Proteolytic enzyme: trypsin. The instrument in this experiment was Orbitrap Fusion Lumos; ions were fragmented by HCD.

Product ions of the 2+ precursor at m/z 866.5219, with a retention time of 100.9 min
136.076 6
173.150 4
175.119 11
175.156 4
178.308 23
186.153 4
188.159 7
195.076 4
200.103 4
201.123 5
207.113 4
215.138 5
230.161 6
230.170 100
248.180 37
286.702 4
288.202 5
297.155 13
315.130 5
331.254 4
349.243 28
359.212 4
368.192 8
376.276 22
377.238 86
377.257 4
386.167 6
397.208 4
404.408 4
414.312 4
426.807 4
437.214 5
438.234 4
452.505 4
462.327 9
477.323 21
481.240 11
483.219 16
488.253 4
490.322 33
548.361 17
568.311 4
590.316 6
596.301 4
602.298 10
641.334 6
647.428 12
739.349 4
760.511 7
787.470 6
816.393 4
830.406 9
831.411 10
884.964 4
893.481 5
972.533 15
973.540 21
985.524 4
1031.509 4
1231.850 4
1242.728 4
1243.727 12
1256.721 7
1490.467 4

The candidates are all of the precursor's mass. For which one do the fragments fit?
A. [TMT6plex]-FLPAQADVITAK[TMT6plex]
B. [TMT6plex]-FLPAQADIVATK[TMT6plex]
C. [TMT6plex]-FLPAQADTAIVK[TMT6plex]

(B)

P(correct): 99%
Peak labels:
- 230.170: intact tag
- 297.155: internal-PAQ
- 315.130: internal-QAD
- 349.243: a1
- 368.192: internal-PAQA
- 376.276: y1
- 377.238: b1
- 386.167: internal-AQAD
- 462.327: a2
- 477.323: y2
- 483.219: internal-PAQAD
- 490.322: b2
- 548.361: y3
- 596.301: internal-PAQADI
- 647.428: y4
- 760.511: y5
- 972.533: b7
- 1242.728: y10